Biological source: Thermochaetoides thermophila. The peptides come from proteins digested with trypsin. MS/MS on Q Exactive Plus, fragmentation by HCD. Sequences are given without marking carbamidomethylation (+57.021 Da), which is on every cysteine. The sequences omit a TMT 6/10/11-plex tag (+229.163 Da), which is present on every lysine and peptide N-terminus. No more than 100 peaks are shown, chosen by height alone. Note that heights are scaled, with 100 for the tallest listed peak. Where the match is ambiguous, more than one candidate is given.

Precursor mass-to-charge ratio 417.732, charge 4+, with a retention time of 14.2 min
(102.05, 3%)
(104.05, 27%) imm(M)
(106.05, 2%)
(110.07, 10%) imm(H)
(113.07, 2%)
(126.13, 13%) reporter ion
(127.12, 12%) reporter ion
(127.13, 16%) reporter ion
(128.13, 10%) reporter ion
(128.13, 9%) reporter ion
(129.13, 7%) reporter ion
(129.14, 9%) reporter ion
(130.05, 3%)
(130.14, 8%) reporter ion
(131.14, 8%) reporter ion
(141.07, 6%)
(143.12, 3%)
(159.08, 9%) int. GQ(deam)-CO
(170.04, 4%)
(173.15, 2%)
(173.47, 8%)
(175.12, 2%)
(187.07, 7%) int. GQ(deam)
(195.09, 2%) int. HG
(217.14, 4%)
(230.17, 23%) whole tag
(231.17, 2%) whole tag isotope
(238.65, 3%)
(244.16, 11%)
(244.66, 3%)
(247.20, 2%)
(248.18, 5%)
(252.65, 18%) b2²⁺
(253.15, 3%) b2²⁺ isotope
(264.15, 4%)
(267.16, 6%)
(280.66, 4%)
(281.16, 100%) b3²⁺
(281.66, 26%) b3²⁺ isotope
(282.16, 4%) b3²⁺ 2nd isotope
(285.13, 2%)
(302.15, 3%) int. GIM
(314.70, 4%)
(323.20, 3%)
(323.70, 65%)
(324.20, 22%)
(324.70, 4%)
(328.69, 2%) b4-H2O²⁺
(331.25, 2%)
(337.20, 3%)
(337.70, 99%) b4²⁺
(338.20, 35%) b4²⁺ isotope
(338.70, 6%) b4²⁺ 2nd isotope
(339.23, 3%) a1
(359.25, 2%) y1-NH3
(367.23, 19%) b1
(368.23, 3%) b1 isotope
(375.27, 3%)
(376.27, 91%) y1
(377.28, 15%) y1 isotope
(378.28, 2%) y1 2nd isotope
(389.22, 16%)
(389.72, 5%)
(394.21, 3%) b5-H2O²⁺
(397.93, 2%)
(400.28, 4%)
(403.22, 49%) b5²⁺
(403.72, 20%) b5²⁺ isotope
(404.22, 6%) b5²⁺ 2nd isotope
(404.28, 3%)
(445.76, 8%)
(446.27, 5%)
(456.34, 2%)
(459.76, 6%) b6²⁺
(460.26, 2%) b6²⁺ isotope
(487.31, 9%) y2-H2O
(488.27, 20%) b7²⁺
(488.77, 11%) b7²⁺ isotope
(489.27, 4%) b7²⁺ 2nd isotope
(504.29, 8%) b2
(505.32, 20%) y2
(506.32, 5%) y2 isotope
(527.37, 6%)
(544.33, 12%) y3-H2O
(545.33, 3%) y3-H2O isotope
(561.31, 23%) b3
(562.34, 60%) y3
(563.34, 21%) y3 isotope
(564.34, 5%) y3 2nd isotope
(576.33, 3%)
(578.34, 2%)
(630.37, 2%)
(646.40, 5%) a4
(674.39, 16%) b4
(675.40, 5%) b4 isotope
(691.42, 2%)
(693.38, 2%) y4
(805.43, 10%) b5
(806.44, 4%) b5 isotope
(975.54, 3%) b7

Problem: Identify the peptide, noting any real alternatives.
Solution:
- HHGIMIGMGQ(deam)K	0.99

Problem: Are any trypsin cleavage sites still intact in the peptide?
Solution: Count: 0.

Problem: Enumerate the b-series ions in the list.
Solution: b1, b2, b3, b4, b5, b6 and b7.

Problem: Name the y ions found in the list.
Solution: y1, y2, y3 and y4.